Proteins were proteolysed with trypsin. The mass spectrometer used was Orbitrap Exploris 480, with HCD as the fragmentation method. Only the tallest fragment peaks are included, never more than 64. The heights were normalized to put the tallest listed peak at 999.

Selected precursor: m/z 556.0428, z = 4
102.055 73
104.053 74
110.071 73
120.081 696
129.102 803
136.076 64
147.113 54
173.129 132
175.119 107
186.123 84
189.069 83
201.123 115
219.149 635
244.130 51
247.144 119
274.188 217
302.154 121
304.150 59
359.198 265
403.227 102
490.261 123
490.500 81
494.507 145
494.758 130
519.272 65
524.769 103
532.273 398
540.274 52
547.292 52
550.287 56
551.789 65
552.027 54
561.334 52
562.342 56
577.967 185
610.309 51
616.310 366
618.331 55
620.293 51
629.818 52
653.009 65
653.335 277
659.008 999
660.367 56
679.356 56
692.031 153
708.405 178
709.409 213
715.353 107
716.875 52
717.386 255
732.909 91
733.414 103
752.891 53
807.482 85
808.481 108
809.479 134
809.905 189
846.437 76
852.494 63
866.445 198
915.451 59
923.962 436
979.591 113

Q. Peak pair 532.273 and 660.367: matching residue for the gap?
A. The match is lysine (K): gap 128.094, residue mass 128.095.

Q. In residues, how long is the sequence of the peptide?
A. It has 19 residues.

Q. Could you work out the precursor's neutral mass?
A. 2220.142 Da, obtained as 4 × (m/z − 1.00728).

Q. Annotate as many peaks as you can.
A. 659.008 is y17^3+ | 120.081 is Imm-F | 219.149 is a2 | 923.962 is y16^2+ | 532.273 is y4 | 616.310 is y16^3+ | 359.198 is y6^2+ | 717.386 is y6 | 274.188 is y2 | 866.445 is y15^2+ | 809.905 is y14^2+ | 577.967 is y15^3+ | 692.031 is y18^3+ | 494.507 is y17^4+ | 494.758 is y17^4+ M+1 | 490.261 is b4 | 247.144 is b2 | 175.119 is y1 | 524.769 is y9^2+ | 403.227 is y3 | 186.123 is internal-GK | 846.437 is y7 | 102.055 is Imm-E | 519.272 is y18^4+ | 551.789 is precursor-17^4+ | 915.451 is y16-17^2+ | 679.356 is b12-18^2+ | 660.367 is y5 | 752.891 is b13^2+ | 716.875 is y12^2+ | 629.818 is y11-18^2+ | 540.274 is y14^3+ | 244.130 is internal-KD

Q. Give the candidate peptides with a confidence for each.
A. FVKDIADRLDTTEGKEEVR
Certainty: firm, 99%